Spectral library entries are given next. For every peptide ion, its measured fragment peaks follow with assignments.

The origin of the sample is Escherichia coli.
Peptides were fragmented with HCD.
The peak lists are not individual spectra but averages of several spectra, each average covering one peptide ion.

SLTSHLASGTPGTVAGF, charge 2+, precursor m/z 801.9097
120.081 = 440 "imm. F"
124.510 = 201
124.537 = 164
124.543 = 206
129.066 = 77 "internal AG"
129.102 = 73
136.076 = 144
143.118 = 90 "internal VA-CO"
155.081 = 204 "internal PG"
159.092 = 306
166.086 = 699 "y1"
171.113 = 303 "internal VA"
173.128 = 268 "a2"
175.119 = 67
177.102 = 96
187.144 = 65
199.108 = 113 "internal TP"
200.139 = 180
201.123 = 226 "b2"
210.124 = 67
212.103 = 73
223.107 = 527 "y2"
228.134 = 338 "internal VAG"
238.118 = 999
240.134 = 85
256.144 = 67
284.139 = 80
294.145 = 231 "y3"
301.781 = 297
302.150 = 225
309.192 = 169
327.202 = 187
337.186 = 193
355.197 = 226 "internal PGTV"
383.240 = 70
393.213 = 69 "y4"
398.239 = 91
408.224 = 134
426.234 = 201 "internal PGTVA"
465.245 = 99
498.266 = 136 "a5"
508.250 = 123 "b5-H2O"
526.262 = 266 "b5"
587.796 = 91
596.801 = 112 "b13-H2O++"
611.351 = 111 "a6"
621.335 = 69 "b6-H2O"
639.345 = 460 "b6"
648.335 = 568 "y7"
710.383 = 437 "b7"
779.403 = 87 "b8-H2O"
797.414 = 190 "b8"
836.425 = 109 "b9-H2O"
854.435 = 148 "b9"
911.461 = 104
927.488 = 108 "a10"
937.473 = 684 "b10-H2O"
955.483 = 948 "b10"
1109.557 = 99 "b12"
1192.595 = 350 "b13-H2O"
1210.606 = 160 "b13"
1217.649 = 159
1291.660 = 69 "b14-H2O"
1309.672 = 84 "b14"
Probability: 99%

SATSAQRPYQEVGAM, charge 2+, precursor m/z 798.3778
110.072 = 149
113.071 = 87
120.081 = 144
129.066 = 157 "internal GA"
129.102 = 216 "internal VG-CO"
131.081 = 256 "a2"
133.032 = 124
136.062 = 65
136.076 = 108 "imm. Y"
147.113 = 126
150.058 = 999 "y1"
157.097 = 137 "internal VG"
159.077 = 334 "b2"
171.077 = 91
173.092 = 64 "internal AT"
175.119 = 211
183.113 = 112
200.103 = 233 "internal AQ"
201.124 = 62
218.150 = 128
221.095 = 282 "y2"
228.134 = 155 "internal VGA"
237.135 = 250
242.114 = 127 "b3-H2O"
243.145 = 75
258.109 = 92 "internal QE"
261.125 = 80 "internal PY"
271.140 = 242
278.117 = 160 "y3"
289.187 = 205
311.137 = 62
329.146 = 130 "b4-H2O"
342.215 = 60
360.223 = 180
377.185 = 130 "y4"
382.172 = 62
389.184 = 107 "internal PYQ"
400.184 = 100 "b5-H2O"
411.262 = 91
421.246 = 96
439.255 = 272
510.292 = 516
518.227 = 149 "internal PYQE"
546.265 = 64
581.331 = 269
601.288 = 121 "b11-H2O++"
610.290 = 234 "b11++"
617.296 = 73 "internal PYQEV"
702.353 = 463 "b7"
802.393 = 83
873.431 = 64
960.461 = 95
962.474 = 162 "b9"
1032.499 = 76 "y9-H2O"
1050.510 = 84 "y9"
1062.531 = 112 "a10"
1090.530 = 202 "b10"
1160.571 = 141
1178.562 = 72 "y10"
1191.581 = 91 "a11"
1219.572 = 507 "b11"
1225.571 = 169
1318.638 = 241 "b12"
1375.665 = 147 "b13"
Probability: 99%